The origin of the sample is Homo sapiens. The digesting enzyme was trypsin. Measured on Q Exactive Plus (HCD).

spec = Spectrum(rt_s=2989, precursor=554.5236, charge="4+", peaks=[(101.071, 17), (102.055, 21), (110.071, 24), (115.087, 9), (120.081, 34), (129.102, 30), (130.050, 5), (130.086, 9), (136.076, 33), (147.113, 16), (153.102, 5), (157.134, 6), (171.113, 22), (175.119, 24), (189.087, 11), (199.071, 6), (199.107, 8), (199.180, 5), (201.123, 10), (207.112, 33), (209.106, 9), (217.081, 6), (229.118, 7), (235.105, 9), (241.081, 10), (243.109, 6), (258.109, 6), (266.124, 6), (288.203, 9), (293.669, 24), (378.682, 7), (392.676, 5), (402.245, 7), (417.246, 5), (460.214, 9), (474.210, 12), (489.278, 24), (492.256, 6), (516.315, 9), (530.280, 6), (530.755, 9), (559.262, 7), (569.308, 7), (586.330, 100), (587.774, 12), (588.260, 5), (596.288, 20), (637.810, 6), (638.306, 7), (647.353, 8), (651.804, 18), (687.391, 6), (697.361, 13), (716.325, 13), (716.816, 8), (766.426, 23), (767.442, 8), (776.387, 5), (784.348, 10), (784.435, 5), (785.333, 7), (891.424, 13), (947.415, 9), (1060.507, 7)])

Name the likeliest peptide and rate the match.
SFFHQHYLGGQEPTPSNIR
Posterior probability: 0.99
Runners-up: n/a

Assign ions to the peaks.
immonium Q at 101.07 | immonium E at 102.06 | immonium H at 110.07 | immonium F at 120.08 | immonium Y at 136.08 | internal-LG at 171.11 | y1 at 175.12 | internal-PT at 199.11 | a2 at 207.11 | b2 at 235.11 | internal-GGQ at 243.11 | internal-QE at 258.11 | internal-HQ at 266.12 | y2 at 288.20 | y5^2 at 293.67 | b6^2 at 392.68 | y3 at 402.25 | b7^2 at 474.21 | y4 at 489.28 | b8^2 at 530.76 | b9^2 at 559.26 | y5-17 at 569.31 | y5 at 586.33 | b10^2 at 587.77 | b11^2 at 651.80 | b12^2 at 716.33 | y7-18 at 766.43 | y14-17^2 at 776.39 | b6 at 784.35 | y7 at 784.44 | b7 at 947.42 | b8 at 1060.51